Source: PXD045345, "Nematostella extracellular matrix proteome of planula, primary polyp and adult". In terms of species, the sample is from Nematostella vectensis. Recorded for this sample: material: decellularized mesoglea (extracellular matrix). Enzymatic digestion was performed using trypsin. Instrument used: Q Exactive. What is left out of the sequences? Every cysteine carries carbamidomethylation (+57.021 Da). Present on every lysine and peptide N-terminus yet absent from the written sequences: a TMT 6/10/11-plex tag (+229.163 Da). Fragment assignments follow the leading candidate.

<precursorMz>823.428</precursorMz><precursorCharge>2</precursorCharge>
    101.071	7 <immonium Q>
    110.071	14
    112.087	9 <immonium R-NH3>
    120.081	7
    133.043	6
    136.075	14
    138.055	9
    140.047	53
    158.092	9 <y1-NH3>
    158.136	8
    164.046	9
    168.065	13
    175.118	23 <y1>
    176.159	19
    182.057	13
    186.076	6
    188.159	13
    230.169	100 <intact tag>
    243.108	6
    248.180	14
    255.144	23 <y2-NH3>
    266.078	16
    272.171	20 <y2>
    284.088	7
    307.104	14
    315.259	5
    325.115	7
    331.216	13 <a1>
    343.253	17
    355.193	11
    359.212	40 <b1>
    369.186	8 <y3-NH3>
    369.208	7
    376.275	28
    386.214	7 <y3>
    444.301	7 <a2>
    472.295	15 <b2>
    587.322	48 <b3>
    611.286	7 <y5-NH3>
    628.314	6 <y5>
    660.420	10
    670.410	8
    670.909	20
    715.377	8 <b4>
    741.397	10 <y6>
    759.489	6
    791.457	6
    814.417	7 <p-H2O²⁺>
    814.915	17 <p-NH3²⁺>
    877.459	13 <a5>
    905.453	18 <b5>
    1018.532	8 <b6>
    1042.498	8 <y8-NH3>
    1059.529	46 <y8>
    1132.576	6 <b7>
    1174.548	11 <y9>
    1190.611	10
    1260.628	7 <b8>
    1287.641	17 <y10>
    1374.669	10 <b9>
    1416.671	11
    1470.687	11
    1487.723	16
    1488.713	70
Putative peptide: EIDQW(kyn)LNQNPR
ID confidence: 0.90
PTMs: oxidation to kynurenine on W5
Residues whose order the peaks leave open: none